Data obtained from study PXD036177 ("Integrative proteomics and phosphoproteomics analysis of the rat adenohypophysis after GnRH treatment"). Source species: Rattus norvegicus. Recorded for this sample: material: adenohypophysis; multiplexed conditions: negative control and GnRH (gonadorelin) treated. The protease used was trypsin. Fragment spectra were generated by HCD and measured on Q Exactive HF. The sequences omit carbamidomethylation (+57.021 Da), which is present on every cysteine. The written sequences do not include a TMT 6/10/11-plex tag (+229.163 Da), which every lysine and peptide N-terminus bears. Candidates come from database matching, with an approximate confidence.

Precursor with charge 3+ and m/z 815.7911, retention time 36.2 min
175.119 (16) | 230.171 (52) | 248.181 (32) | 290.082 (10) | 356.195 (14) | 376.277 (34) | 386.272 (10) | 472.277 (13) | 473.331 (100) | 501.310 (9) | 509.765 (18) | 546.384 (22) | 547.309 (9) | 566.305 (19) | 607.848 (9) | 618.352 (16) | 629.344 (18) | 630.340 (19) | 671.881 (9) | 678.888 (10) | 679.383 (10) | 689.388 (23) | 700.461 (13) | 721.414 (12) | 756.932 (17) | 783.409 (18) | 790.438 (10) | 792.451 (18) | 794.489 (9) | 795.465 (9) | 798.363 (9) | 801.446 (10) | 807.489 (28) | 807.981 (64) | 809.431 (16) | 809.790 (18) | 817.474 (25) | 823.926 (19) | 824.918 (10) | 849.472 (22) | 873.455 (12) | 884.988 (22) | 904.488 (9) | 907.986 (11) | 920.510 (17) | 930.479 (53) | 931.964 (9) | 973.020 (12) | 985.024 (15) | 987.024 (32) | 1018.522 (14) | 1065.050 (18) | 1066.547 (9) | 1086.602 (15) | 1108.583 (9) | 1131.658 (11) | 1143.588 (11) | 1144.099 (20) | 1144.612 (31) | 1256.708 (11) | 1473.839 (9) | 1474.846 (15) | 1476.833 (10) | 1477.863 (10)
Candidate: SSVGINRPTMSASEVNIPK
Reliability: 0.90
PTMs: only the fixed ones
Molecular formula: C99[13C]8H183N27[15N]2O33S
Monoisotopic mass: 2444.3463 Da
Explained intensity: 29%
Labelled peaks:
175.119 (16) = ? | 230.171 (52) = tag ion | 248.181 (32) = ? | 290.082 (10) = ? | 356.195 (14) = ? | 376.277 (34) = y1+ | 386.272 (10) = ? | 472.277 (13) = b7++ | 473.331 (100) = y2+ | 501.310 (9) = ? | 509.765 (18) = ? | 546.384 (22) = ? | 547.309 (9) = ? | 566.305 (19) = ? | 607.848 (9) = ? | 618.352 (16) = ? | 629.344 (18) = ? | 630.340 (19) = ? | 671.881 (9) = ? | 678.888 (10) = ? | 679.383 (10) = ? | 689.388 (23) = ? | 700.461 (13) = y4+ | 721.414 (12) = ? | 756.932 (17) = ? | 783.409 (18) = ? | 790.438 (10) = ? | 792.451 (18) = ? | 794.489 (9) = ? | 795.465 (9) = ? | 798.363 (9) = ? | 801.446 (10) = ? | 807.489 (28) = ? | 807.981 (64) = ? | 809.431 (16) = ? | 809.790 (18) = prec-H2O+++ | 817.474 (25) = ? | 823.926 (19) = b14++ | 824.918 (10) = ? | 849.472 (22) = ? | 873.455 (12) = b15++ | 884.988 (22) = ? | 904.488 (9) = ? | 907.986 (11) = ? | 920.510 (17) = ? | 930.479 (53) = b16++ | 931.964 (9) = ? | 973.020 (12) = ? | 985.024 (15) = ? | 987.024 (32) = b17++ | 1018.522 (14) = ? | 1065.050 (18) = ? | 1066.547 (9) = ? | 1086.602 (15) = ? | 1108.583 (9) = ? | 1131.658 (11) = ? | 1143.588 (11) = ? | 1144.099 (20) = ? | 1144.612 (31) = ? | 1256.708 (11) = ? | 1473.839 (9) = ? | 1474.846 (15) = ? | 1476.833 (10) = ? | 1477.863 (10) = ?